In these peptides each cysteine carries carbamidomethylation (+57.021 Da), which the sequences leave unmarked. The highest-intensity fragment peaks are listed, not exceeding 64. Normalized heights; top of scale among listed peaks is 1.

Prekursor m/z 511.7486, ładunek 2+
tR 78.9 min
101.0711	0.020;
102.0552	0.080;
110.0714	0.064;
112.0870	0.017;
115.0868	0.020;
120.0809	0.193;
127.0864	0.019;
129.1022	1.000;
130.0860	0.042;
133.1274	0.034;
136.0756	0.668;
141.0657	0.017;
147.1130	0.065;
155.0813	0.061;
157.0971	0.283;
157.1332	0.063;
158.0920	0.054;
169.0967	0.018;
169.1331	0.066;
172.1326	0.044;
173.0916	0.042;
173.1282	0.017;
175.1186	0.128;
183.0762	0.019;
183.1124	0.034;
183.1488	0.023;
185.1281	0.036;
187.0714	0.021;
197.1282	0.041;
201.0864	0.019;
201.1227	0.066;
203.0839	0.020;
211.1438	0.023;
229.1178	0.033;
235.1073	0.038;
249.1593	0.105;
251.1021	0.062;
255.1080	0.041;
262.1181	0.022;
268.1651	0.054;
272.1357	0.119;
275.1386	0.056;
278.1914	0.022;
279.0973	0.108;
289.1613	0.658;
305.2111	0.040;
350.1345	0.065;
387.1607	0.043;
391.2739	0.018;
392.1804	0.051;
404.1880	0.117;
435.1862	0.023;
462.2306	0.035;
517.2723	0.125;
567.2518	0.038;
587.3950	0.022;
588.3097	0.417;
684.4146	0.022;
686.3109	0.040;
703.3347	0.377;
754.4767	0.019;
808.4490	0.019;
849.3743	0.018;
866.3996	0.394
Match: [+43.0058]-IYDALDNR (prob. 0.99)
PTMs: carbamylation on the N-terminus | Elemental formula: C43H67N13O16 | Monoisotopic mass: 1021.4829 Da | Intensity explained: 76% | Species: Homo sapiens
Ions assigned: a1 at 129.1022 | imm. Y at 136.0756 | y2 at 289.1613 | y5 at 588.3097 | y7 at 866.3996 | y6 at 703.3347 | b1 at 157.0971 | y1 at 175.1186 | y4 at 517.2723 | y2-NH3 at 272.1357 | y3 at 404.1880 | int(YD) at 279.0973 | int(LD-CO) at 201.1227 | int(YDA) at 350.1345 | int(AL-CO) at 157.1332 | int(YD-CO) at 251.1021 | y1-NH3 at 158.0920 | y3-NH3 at 387.1607 | y6-NH3 at 686.3109 | int(AL) at 185.1281 | int(LD) at 229.1178 | b3 at 435.1862 | int(DA) at 187.0714 | y7-NH3 at 849.3743 | imm. R-NH3 at 112.0870

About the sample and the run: The sample was prepared from Homo sapiens. The study maps site-specific nuclear protein phosphorylation in resting T lymphocytes and in T lymphocytes stimulated with IL-2 for five minutes. SILAC labelling mixes both states in every run, and phosphopeptides were enriched with TiO2. The experiment was done in three biological replicates, each fractionated into several runs. Conditions of this sample: material: T lymphocyte nuclei; extract: TiO2 phosphopeptide enrichment; silac mix: resting vs IL-2 stimulated 5 min. Proteins were digested with trypsin. These are HCD spectra.